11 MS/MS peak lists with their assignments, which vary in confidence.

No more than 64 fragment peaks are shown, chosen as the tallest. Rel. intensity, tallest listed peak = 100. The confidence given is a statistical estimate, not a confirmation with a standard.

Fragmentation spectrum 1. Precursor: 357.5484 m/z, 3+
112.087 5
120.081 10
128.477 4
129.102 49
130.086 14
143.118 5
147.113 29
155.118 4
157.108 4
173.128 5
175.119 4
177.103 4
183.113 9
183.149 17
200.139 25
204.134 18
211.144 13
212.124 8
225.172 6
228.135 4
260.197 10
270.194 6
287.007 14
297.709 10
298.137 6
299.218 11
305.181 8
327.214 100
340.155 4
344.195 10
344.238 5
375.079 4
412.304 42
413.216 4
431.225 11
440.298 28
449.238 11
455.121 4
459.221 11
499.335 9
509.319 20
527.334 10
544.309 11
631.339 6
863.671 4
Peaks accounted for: none
Suggested sequence: unassigned
Measured neutral mass: 1069.623 Da

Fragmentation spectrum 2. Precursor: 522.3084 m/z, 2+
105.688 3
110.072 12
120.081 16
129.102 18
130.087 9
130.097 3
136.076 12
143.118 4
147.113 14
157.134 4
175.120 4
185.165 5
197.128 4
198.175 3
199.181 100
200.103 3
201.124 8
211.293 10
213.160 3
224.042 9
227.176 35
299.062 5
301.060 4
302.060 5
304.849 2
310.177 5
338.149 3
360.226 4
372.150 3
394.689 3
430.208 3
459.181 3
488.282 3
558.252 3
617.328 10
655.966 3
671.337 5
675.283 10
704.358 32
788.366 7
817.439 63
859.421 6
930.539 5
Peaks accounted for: none
Suggested sequence: no peptide assigned
Measured neutral mass: 1042.602 Da

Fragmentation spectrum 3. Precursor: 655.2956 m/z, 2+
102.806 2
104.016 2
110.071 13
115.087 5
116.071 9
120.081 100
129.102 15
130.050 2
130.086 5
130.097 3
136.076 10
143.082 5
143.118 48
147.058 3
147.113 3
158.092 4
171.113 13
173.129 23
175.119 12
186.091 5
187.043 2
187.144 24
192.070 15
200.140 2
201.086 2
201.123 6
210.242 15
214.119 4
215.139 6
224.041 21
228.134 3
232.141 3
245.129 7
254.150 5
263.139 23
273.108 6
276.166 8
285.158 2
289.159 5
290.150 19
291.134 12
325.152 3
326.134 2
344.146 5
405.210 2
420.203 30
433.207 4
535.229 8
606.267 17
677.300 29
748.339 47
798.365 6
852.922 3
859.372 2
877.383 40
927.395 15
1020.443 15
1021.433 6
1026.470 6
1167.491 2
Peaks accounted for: y1+ +R = 175.119 | y2+ +G = 232.141 | y3+ +G = 289.159 | y4+ +M = 420.203 | y5+ +D = 535.229 | y6+ +A = 606.267 | y7+ +A = 677.300 | y8+ +A = 748.339 | y9+ +E = 877.383 | y10+ +E[+14.0157] = 1020.443 | y11+ +F = 1167.491 | b2+ +AA = 143.082 | b3+ +F = 290.150 | b4+ +E[+14.0157] = 433.207 | b10+ = 1021.433 | y1-NH3+ = 158.092 | y9-H2O+ = 859.372 | a2+ = 115.087 | a4+ = 405.210 | int. EA = 201.086 | int. AAA = 214.119 | int. FE[+14.0157]-CO = 263.139 | int. E[+14.0157]E = 273.108 | int. FE[+14.0157] = 291.134 | int. E[+14.0157]EA-H2O = 326.134 | int. E[+14.0157]EA = 344.146 | imm(F) = 120.081
Suggested sequence: AAFE[+14.0157]EAAADMGGR (highly likely)
Share of listed intensity explained: 58% | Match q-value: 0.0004 | Measured neutral mass: 1308.577 Da | Stretches of unproven order: none

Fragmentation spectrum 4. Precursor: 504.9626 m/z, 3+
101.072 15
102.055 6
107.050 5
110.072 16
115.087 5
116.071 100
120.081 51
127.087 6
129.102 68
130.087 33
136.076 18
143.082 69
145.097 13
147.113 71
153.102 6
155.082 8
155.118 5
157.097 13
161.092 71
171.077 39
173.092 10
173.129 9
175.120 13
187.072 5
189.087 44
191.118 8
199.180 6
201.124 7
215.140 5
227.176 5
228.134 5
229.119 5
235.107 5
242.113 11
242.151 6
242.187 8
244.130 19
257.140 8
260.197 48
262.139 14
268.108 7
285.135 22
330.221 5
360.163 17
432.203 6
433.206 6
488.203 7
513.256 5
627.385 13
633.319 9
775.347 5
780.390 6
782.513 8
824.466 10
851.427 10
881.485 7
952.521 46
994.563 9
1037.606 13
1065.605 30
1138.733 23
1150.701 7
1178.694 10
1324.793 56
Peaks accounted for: y1+ +K = 147.113 | y2+ +I = 260.197 | y7+ = 782.513 | y10+ +TVR = 1138.733 | y11++ +D = 627.385 | y12+ +A = 1324.793 | b2+ +ST = 189.087 | y1-H2O+ = 129.102 | y1-NH3+ = 130.087 | y2-H2O+ = 242.187 | b2-H2O+ = 171.077 | b3-H2O+ = 242.113 | a2+ = 161.092 | imm(Q) = 101.072
Suggested sequence: STADTVRPALQIIK (highly likely)
Share of listed intensity explained: 42% | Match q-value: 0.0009 | Measured neutral mass: 1511.866 Da | Stretches of unproven order: S1-T2, T5-R7, P8-I12

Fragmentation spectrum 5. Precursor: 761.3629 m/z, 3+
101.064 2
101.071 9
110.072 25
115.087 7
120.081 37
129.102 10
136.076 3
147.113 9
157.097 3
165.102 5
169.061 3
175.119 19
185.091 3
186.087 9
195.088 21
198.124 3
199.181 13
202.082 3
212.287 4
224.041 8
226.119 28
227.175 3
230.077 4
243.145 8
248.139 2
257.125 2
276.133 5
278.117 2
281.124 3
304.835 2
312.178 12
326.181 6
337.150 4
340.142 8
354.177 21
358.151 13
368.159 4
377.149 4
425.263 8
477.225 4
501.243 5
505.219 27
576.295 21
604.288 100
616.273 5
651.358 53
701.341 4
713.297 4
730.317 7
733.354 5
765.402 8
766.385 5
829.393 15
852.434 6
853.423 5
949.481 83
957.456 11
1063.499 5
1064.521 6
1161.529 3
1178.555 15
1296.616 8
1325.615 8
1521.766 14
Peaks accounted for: y1+ +R = 175.119 | y2+ +H = 312.178 | y3+ +I = 425.263 | y5+ +PE = 651.358 | y5++ = 326.181 | y6+ +N = 765.402 | y7+ +S = 852.434 | y8+ +P = 949.481 | y9+ +N[+0.9840] = 1064.521 | y10+ +N = 1178.555 | y11+ +F = 1325.615 | b2+ +HG = 195.088 | b3+ +Y = 358.151 | b4+ +F = 505.219 | b5+ +V = 604.288 | b6+ +P = 701.341 | b7+ +Q = 829.393 | b8+ +Q = 957.456 | y10-NH3+ = 1161.529 | b3-H2O+ = 340.142 | a4+ = 477.225 | a5+ = 576.295 | int. PS-CO = 157.097 | int. PS = 185.091 | int. PQ-CO = 198.124 | int. SN = 202.082 | int. PQ = 226.119 | int. NN[+0.9840] = 230.077 | int. QF-CO = 248.139 | int. QQ = 257.125 | int. QF = 276.133 | int. PQQ = 354.177 | int. GYF = 368.159 | int. PQQF = 501.243 | int. PQQFNN[+0.9840] = 730.317 | imm(Q) = 101.071 | imm(H) = 110.072 | imm(F) = 120.081 | imm(Y) = 136.076
Suggested sequence: HGYFVPQQFNN[+0.9840]PSNPEIHR (highly likely); HGYFVPQQFN[+0.9840]NPSNPEIHR (less likely)
The peaks do not settle the modification site.
Share of listed intensity explained: 81% | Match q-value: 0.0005 | Measured neutral mass: 2281.067 Da | Stretches of unproven order: H1-G2, P15-E16

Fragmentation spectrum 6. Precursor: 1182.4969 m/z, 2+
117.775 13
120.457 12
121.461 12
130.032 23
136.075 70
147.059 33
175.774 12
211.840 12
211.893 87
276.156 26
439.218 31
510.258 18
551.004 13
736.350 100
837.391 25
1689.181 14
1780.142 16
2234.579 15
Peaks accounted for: y2+ +EK = 276.156 | y3+ +Y = 439.218 | y4+ +A = 510.258 | y6+ +PE = 736.350 | y7+ +T = 837.391 | imm(Y) = 136.075
Suggested sequence: LDYC[+71.0371]SNC[+71.0371]NDELNTPEAYEK via the M+1 peak (highly likely)
Measured neutral mass: 2362.979 Da (M+1 peak)

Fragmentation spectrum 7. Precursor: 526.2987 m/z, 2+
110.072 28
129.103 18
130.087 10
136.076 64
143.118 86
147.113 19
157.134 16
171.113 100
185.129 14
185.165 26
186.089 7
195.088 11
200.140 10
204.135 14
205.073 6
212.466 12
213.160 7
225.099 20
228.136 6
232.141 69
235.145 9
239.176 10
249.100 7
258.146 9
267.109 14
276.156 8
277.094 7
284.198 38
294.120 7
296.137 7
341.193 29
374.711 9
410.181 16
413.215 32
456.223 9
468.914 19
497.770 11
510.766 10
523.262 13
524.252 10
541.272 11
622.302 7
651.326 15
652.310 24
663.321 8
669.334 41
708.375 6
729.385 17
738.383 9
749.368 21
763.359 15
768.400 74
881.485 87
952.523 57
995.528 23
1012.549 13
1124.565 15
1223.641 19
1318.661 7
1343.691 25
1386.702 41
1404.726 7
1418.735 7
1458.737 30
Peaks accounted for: y1+ +K = 147.113 | y2+ +E = 276.156 | y3+ +H = 413.215 | y4+ +Q = 541.272 | y5+ +Q = 669.334 | y6+ +V = 768.400 | y7+ +L = 881.485 | y8+ +A = 952.523 | b2+ +VA = 171.113 | b3+ +L = 284.198 | y1-H2O+ = 129.103 | y1-NH3+ = 130.087 | y2-H2O+ = 258.146 | y4-H2O+ = 523.262 | y4-NH3+ = 524.252 | y5-H2O+ = 651.326 | y5-NH3+ = 652.310 | a2+ = 143.118 | int. AL-CO = 157.134 | int. AL = 185.129 | int. LV-CO = 185.165 | int. VQ-CO = 200.140 | int. LV = 213.160 | int. VQ = 228.136 | int. HE-H2O = 249.100 | int. HE = 267.109 | imm(H) = 110.072
Suggested sequence: VALVQQHEK (almost certain)
Share of listed intensity explained: 56% | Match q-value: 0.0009 | Measured neutral mass: 1050.583 Da | Stretches of unproven order: none

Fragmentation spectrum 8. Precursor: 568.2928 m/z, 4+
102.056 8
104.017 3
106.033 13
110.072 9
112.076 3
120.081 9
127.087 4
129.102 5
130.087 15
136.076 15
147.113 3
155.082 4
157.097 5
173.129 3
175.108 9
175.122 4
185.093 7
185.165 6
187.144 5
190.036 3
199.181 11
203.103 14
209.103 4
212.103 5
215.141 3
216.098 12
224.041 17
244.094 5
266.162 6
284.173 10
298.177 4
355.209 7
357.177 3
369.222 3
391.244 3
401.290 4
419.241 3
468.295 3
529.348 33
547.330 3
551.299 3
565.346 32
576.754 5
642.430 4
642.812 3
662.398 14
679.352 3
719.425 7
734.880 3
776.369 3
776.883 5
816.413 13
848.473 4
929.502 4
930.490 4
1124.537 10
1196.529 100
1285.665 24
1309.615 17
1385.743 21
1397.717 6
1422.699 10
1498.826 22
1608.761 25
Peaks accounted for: y1+ +K = 147.113 | y2+ +H = 284.173 | y3+ +A = 355.209 | y4+ +L = 468.295 | y5+ +P = 565.346 | y6+ +P = 662.398 | y7+ +G = 719.425 | y8+ +E = 848.473 | y13+ = 1397.717 | y14++ +A = 734.880 | y15++ +Y = 816.413 | b2+ +TN = 216.098 | b11+ = 1196.529 | b12+ +I = 1309.615 | b13+ +I = 1422.699 | b15+ +EG = 1608.761 | y1-H2O+ = 129.102 | y1-NH3+ = 130.087 | y2-H2O+ = 266.162 | int. GP-CO = 127.087 | int. GP = 155.082 | int. AH = 209.103 | int. PN = 212.103 | int. PLAH = 419.241 | imm(E) = 102.056 | imm(H) = 110.072 | imm(Y) = 136.076
Suggested sequence: TNVPNIYAIGDIIEGPPLAHK, carrying a calcium ion in place of two protons (+37.947 Da) at an undetermined site (highly likely)
Measured neutral mass: 2269.142 Da

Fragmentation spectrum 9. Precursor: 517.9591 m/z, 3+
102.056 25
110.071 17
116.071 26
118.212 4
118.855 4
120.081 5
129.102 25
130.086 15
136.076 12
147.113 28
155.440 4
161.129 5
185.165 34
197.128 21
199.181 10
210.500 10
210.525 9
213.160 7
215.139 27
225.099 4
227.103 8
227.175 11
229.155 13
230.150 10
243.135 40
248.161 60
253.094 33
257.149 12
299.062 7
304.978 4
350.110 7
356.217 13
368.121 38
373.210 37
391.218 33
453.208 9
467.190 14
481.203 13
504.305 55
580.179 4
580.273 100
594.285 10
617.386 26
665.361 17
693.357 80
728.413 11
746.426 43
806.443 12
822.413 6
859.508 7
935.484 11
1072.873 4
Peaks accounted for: y1+ +K = 147.113 | y2+ +T = 248.161 | y3+ +E[+14.0157] = 391.218 | y4+ +L = 504.305 | y5+ +I = 617.386 | y6+ +E = 746.426 | y7+ +I = 859.508 | b2+ +LV = 213.160 | b5+ +DHD = 580.273 | b6+ +I = 693.357 | b7+ +I = 806.443 | b8+ +E = 935.484 | y1-H2O+ = 129.102 | y1-NH3+ = 130.086 | y2-H2O+ = 230.150 | y2-NH3++ = 116.071 | y3-H2O+ = 373.210 | y6-H2O+ = 728.413 | a2+ = 185.165 | a6+ = 665.361 | int. II-CO = 199.181 | int. IE-CO = 215.139 | int. DH-CO = 225.099 | int. II = 227.175 | int. LE[+14.0157]-CO = 229.155 | int. IE = 243.135 | int. DH = 253.094 | int. LE[+14.0157] = 257.149 | int. IIE = 356.217 | int. DHD = 368.121 | int. VDHD = 467.190 | int. DHDI = 481.203 | imm(E) = 102.056 | imm(H) = 110.071
Suggested sequence: LVDHDIIEILE[+14.0157]TK (highly likely)
Share of listed intensity explained: 87% | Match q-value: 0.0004 | Measured neutral mass: 1550.855 Da | Stretches of unproven order: L1-V2, D3-D5

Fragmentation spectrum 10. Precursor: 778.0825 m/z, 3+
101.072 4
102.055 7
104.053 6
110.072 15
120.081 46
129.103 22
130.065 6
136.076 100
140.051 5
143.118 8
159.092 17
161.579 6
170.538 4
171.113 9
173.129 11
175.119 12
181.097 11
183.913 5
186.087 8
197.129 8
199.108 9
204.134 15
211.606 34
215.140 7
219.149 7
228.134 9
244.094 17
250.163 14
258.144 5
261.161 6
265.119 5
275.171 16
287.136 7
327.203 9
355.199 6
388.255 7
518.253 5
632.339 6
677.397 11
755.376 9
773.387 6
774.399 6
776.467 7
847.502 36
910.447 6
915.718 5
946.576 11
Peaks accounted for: y2+ +GK = 204.134 | y3+ +A = 275.171 | y4+ +L = 388.255 | y7+ +AAF = 677.397 | y8+ +V = 776.467 | y9+ +A = 847.502 | y10+ +V = 946.576 | b2+ +IG = 171.113 | b3+ +G = 228.134 | b8+ = 773.387 | y1-H2O+ = 129.103 | y3-NH3+ = 258.144 | b8-H2O+ = 755.376 | a2+ = 143.118 | int. VLN = 327.203 | imm(E) = 102.055 | imm(M) = 104.053 | imm(F) = 120.081
Suggested sequence: IGGTM[+15.9949]PTVLNAANEVAVAAFLAGK via the M+1 peak (more likely than not); IGGTM[+15.9949]PTVLN[+0.9840]AANEVAVAAFLAGK (less likely); IGGTM[+15.9949]PTVLNAAN[+0.9840]EVAVAAFLAGK (less likely)
Deamidation and a 13C precursor both add about 1 Da.
Measured neutral mass: 2331.226 Da (M+1 peak)

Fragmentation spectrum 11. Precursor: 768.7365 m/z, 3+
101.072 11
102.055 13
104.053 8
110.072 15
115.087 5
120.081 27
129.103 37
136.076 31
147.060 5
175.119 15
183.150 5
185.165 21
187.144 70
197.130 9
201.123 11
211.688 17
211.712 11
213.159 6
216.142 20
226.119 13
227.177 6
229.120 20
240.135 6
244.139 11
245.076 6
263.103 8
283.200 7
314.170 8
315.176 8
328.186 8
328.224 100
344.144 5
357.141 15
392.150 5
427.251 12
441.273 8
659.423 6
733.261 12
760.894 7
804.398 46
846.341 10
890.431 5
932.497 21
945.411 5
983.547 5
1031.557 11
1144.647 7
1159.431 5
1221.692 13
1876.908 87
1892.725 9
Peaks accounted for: y1+ +R = 175.119 | y7+ = 804.398 | y8+ +K = 932.497 | y9+ +V = 1031.557 | y10+ +L = 1144.647 | y13++ +C[+71.0371]MA = 760.894 | y16++ +GSD = 890.431 | y17+ +P = 1876.908 | b3+ +TLL = 328.224 | b2-H2O+ = 197.130 | a2+ = 187.144 | int. LV-CO = 185.165 | int. LV = 213.159 | int. PQ = 226.119 | int. LL = 227.177 | int. PGSD = 357.141 | imm(Q) = 101.072 | imm(E) = 102.055 | imm(M) = 104.053 | imm(F) = 120.081
Suggested sequence: TLLVPGSDC[+71.0371]MALVKPQFEAGR via the M+1 peak (highly likely)
Measured neutral mass: 2303.188 Da (M+1 peak)

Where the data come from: The sample analysed here came from Bacillus subtilis subsp. subtilis str. 168. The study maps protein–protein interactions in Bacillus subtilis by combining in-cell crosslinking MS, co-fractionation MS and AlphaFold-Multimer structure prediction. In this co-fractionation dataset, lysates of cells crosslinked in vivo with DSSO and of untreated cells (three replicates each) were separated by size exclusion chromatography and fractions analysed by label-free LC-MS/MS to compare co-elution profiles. Enzyme: trypsin. The instrument in this experiment was Q Exactive.